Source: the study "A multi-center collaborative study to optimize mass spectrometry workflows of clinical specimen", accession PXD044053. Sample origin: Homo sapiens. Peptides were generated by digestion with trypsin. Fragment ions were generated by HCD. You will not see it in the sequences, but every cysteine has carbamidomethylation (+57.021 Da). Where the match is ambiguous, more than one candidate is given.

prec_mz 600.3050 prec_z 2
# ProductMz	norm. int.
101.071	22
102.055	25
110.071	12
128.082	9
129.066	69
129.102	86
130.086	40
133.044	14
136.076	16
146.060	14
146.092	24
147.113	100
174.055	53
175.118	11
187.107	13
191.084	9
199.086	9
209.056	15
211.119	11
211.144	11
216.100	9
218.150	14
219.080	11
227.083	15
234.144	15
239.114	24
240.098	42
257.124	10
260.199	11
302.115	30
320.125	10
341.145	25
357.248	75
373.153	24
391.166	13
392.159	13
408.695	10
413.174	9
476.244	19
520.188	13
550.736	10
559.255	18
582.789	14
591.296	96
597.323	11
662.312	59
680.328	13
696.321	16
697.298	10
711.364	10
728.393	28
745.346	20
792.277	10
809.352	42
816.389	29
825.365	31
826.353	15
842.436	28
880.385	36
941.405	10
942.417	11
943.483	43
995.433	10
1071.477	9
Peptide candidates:
1. QQTNNQEPIK [99%]
Modifications: none; Formula: C49H82N16O19; Matched intensity: 44%; Backbone bonds with an ion: 6 of 9; Taxon: Homo sapiens; Observed mass: 1198.595 Da; Order not fixed by the main ion series: N5-E7
Peak assignments:
101.07,a1
102.06,imm E
129.10,y1-H2O
130.09,y1-NH3
147.11,y1
239.11,b2-H2O
240.10,b2-NH3
257.12,b2
260.20,y2
341.15,b3-NH3
357.25,y3
591.30,precursor-H2O++
597.32,y5-NH3
711.36,y6-NH3
728.39,y6
842.44,y7
943.48,y8